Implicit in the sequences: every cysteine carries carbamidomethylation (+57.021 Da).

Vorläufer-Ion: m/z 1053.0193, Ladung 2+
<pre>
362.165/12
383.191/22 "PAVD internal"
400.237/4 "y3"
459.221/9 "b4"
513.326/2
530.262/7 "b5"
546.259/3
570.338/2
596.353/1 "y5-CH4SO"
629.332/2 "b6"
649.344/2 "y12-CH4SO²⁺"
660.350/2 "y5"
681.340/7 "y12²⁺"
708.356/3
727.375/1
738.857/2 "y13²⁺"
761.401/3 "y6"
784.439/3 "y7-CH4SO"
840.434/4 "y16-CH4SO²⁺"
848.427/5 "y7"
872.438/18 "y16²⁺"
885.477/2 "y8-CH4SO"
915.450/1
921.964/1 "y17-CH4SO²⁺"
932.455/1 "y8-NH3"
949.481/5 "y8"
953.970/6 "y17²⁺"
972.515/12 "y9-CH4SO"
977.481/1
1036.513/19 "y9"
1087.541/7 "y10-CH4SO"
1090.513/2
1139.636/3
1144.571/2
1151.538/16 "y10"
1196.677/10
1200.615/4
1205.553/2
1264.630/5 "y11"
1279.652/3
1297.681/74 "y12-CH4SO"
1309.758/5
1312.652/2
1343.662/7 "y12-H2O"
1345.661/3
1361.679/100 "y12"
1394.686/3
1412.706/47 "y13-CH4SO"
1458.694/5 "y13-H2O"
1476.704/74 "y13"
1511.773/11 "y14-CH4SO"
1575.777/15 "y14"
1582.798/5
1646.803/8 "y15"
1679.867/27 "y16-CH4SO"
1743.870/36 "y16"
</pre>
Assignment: (+27.99)-GIYPAVDPLDSTSTM(+15.99)LQPR [fairly high]
PTMs: formylation on the N-terminus and oxidation on M15; Molecular formula: C91H145N23O32S; Intensity explained: 89%; Backbone bonds with an ion: 14 of 18; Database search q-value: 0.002; Protein match: ATP synthase subunit beta, chloroplastic (atpB, P19366); Position in protein: 360-378; Organism: Arabidopsis thaliana; Precursor neutral mass: 2104.024 Da

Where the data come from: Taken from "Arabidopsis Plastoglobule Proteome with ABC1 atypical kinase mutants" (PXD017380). The sample analysed here came from Arabidopsis thaliana. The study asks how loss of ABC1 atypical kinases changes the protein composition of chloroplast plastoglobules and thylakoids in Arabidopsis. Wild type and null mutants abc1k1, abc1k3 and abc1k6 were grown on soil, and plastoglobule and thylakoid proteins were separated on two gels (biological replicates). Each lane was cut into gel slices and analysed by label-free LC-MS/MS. Sample details: strain: Col-0; time: 2.5 weeks growth; medium: soil, 16 hour photoperiod. Protease for the digest: trypsin. The data come from Q Exactive.